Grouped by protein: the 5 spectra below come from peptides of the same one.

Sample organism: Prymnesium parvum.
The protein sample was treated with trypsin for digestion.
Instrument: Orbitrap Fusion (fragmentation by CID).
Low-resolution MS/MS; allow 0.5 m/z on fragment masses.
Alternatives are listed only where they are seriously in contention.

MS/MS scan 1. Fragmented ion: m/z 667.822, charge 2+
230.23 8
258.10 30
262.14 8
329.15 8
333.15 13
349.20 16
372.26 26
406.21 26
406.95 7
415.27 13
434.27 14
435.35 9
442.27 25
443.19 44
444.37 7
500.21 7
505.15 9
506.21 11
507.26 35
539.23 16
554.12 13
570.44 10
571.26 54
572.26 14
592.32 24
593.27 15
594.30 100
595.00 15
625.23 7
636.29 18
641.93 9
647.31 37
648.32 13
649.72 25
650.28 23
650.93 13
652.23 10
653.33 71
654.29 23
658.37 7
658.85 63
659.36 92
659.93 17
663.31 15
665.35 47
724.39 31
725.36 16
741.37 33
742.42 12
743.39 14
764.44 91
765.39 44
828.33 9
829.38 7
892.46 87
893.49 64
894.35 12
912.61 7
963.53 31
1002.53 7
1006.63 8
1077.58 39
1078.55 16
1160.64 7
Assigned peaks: a2 230.23 | b2 258.10 | y2 262.14 | y7^2+ 333.15 | y3 349.20 | b3 372.26 | y4 406.21 | a4 415.27 | b4 443.19 | b4 iso1 444.37 | y5 507.26 | y11^2+ 539.23 | b5 571.26 | b5 iso1 572.26 | y6 594.30 | b6-H2O 652.23 | b6-NH3 653.33 | b6-NH3 iso1 654.29 | precursor-H2O^2+ 658.85 | y7 665.35 | b7-NH3 724.39 | b7-NH3 iso1 725.36 | b7 741.37 | b7 iso1 742.42 | y8 764.44 | y8 iso1 765.39 | b8 828.33 | y9 892.46 | y9 iso1 893.49 | b9-NH3 912.61 | y10 963.53 | y11 1077.58 | y11 iso1 1078.55 | b12 1160.64
Possible sequences:
* WANAQVASTGSSR - 0.99

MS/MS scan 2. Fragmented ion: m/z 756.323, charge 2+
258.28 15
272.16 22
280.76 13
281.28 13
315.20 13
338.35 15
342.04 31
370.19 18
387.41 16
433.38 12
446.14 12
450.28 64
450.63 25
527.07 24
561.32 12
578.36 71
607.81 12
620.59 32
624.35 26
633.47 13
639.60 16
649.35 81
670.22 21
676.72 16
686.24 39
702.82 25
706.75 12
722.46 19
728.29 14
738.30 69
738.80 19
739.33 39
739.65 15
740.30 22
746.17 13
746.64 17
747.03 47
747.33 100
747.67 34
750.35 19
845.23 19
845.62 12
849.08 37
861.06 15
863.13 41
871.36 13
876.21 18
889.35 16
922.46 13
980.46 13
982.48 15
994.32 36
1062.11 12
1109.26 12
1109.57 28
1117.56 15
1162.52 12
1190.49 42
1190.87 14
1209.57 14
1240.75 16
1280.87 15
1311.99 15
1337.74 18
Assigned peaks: b3 272.16 | y3 450.28 | y4-NH3 561.32 | y4 578.36 | y10^2+ 620.59 | b6 633.47 | y5 649.35 | y11^2+ 670.22 | precursor-H2O^2+ 747.33 | y6 750.35 | b8-H2O 845.23 | b8 863.13 | y8 994.32 | y9 1109.57 | b11 1190.49 | y10 1240.75 | b12 1337.74
Possible sequences:
* TAVMDDETAQQM(ox)R - 0.99

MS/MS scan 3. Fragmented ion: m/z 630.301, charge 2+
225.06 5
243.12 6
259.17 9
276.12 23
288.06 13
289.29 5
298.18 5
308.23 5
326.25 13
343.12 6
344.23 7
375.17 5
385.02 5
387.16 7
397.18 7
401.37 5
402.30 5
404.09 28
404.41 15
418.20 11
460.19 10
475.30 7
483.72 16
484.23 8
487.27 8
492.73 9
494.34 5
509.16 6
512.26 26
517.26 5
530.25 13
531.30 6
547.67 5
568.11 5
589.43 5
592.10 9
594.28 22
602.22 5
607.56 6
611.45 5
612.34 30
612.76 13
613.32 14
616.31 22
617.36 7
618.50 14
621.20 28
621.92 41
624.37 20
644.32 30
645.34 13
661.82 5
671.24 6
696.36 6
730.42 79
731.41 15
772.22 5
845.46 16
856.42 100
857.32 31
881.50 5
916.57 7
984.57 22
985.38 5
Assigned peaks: b2-NH3 259.17 | b2 276.12 | b3-NH3 387.16 | b3 404.09 | y4 460.19 | b4-NH3 484.23 | y9^2+ 492.73 | y5-NH3 530.25 | y5-NH3 iso1 531.30 | b5 616.31 | b5 iso1 617.36 | precursor-H2O^2+ 621.20 | y6 644.32 | y6 iso1 645.34 | b6-NH3 696.36 | y8 856.42 | y8 iso1 857.32 | y9 984.57 | y9 iso1 985.38
Possible sequences:
* FQQPDPSPTSR - 0.99

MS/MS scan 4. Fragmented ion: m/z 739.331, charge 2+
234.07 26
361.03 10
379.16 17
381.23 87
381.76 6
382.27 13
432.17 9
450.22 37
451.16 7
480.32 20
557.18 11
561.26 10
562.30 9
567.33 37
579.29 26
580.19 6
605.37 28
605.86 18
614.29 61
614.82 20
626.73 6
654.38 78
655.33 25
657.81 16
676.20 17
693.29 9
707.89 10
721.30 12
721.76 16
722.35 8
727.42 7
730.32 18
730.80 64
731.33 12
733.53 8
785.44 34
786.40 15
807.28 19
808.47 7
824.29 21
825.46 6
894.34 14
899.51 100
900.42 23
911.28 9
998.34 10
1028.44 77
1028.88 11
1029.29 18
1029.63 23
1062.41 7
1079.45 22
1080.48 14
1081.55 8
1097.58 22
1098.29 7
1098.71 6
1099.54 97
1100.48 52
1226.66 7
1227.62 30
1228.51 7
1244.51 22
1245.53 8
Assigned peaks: y2 or b2-NH3 234.07 | b3 379.16 | y3 381.23 | b4-H2O 432.17 | b4 450.22 | b4 iso1 451.16 | y4 480.32 | b5-H2O 561.26 | y5 567.33 | b5 579.29 | b5 iso1 580.19 | y11^2+ 614.29 | y6 654.38 | y6 iso1 655.33 | y12^2+ 657.81 | b6-NH3 676.20 | b6 693.29 | precursor-H2O^2+ 730.80 | y7 785.44 | y7 iso1 786.40 | b7-NH3 807.28 | b7-NH3 iso1 808.47 | b7 824.29 | b7 iso1 825.46 | b8-NH3 894.34 | y8 899.51 | y8 iso1 900.42 | b8 911.28 | b9 998.34 | y9 1028.44 | b10-H2O 1079.45 | b10 1097.58 | y10 1099.54 | y10 iso1 1100.48 | b11-H2O 1226.66 | y11 1227.62 | y11 iso1 1228.51 | b11 1244.51 | b11 iso1 1245.53
Possible sequences:
* YSQAENMSSVFSK - 0.99

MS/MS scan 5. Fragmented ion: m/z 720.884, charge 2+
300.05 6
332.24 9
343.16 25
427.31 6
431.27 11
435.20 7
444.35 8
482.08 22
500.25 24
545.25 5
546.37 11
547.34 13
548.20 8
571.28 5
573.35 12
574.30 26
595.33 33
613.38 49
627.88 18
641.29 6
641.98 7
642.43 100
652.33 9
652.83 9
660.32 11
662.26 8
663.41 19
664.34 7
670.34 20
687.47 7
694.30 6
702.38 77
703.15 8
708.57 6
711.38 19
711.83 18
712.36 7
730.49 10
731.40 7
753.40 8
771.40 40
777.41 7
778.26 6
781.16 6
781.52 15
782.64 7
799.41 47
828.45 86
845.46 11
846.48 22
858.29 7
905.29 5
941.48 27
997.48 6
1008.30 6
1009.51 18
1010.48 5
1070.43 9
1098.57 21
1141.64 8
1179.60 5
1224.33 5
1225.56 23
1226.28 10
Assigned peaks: b3 300.05 | y3 343.16 | y4-NH3 427.31 | y4 444.35 | b5 500.25 | y5 545.25 | y11^2+ 571.28 | b6-H2O 595.33 | b6 613.38 | y12^2+ 627.88 | y6 642.43 | b7-H2O 652.33 | b7 670.34 | precursor-H2O^2+ 711.83 | y7-H2O 753.40 | y7 771.40 | b8 799.41 | y8 828.45 | y9 941.48 | b10 997.48 | y10 1070.43 | b11 1098.57 | y11 1141.64
Possible sequences:
* SVLAEIGEPTTPAR - 0.99

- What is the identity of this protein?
  Fimbrin (AB1Y20_003342, A0AB34JAL3).

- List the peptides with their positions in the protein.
  SVLAEIGEPTTPAR (66-79), YSQAENMSSVFSK (347-359), FQQPDPSPTSR (402-412), TAVMDDETAQQMR (462-474), WANAQVASTGSSR (973-985).

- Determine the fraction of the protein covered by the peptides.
  Sequence coverage: 64/1085 residues, 6%.